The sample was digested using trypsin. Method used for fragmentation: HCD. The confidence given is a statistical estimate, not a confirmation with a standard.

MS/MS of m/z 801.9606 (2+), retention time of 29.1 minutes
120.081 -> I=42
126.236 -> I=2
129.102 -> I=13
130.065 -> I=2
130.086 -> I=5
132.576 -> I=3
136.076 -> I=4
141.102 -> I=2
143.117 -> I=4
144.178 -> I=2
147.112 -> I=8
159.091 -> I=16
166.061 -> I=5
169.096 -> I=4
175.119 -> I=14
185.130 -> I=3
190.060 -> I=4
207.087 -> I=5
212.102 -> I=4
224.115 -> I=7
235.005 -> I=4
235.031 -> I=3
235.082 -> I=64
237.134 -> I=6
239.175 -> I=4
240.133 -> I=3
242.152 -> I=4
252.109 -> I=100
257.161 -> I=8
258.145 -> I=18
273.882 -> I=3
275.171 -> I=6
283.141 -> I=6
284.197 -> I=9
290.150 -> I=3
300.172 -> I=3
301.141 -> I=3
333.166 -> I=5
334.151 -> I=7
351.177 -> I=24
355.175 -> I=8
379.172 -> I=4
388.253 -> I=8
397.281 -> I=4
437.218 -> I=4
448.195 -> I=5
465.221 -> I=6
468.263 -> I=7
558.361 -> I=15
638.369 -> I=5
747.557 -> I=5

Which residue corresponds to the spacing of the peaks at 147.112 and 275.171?
The step is 128.059; glutamine (Q) has residue mass 128.059 and matches it.

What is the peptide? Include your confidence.
NHVNPAWLIGLLQK - almost certain, 99%

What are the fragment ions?
129.102: y1-H2O; 130.086: y1-NH3; 141.102: internal PA-CO; 147.112: y1; 159.091: W immonium; 169.096: internal PA; 212.102: internal NP; 224.115: a2; 235.082: b2-NH3; 237.134: internal HV; 242.152: internal LQ; 252.109: b2; 257.161: y2-H2O; 258.145: y2-NH3; 275.171: y2; 283.141: internal NPA; 284.197: internal LIG; 300.172: internal WL; 333.166: b3-H2O; 334.151: b3-NH3; 351.177: b3; 355.175: internal PAW; 388.253: y3; 397.281: internal LIGL; 448.195: b4-NH3; 465.221: b4; 468.263: internal PAWL; 558.361: y5; 638.369: internal PAWLIG

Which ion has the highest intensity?
The peak at m/z 252.109 is assigned to b2, which represents the first 2 residues (NH), charge 1+.

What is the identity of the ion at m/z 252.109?
Peak m/z 252.109 -> b2: the first 2 residues (NH), charge 1+.